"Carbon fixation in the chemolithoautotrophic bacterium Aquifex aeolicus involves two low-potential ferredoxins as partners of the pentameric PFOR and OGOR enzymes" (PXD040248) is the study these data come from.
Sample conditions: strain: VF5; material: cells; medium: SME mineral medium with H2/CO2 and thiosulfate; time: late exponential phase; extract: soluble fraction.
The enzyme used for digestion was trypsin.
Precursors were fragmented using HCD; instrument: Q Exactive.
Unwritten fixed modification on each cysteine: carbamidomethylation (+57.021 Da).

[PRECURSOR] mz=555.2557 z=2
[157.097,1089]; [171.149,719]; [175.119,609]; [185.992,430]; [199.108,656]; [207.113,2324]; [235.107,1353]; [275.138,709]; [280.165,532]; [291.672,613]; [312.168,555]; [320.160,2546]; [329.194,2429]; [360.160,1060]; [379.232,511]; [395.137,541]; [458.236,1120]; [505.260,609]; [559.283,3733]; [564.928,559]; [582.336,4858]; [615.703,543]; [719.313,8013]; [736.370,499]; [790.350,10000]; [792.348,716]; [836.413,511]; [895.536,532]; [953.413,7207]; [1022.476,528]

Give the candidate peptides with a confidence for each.
GVYACTEGPR - confident

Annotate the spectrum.
y1	175.119
y3	329.194
y4	458.236
y5	559.283
y6	719.313
y6++	360.160
y7	790.350
y8	953.413
b2	157.097
b3	320.160
y3-NH3	312.168
int(YA-CO)	207.113
int(YA)	235.107
int(YAC)	395.137

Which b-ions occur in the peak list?
b2 and b3.

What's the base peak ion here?
Ion: y7. m/z: 790.350. Corresponds to the last 7 residues (ACTEGPR), charge 1+.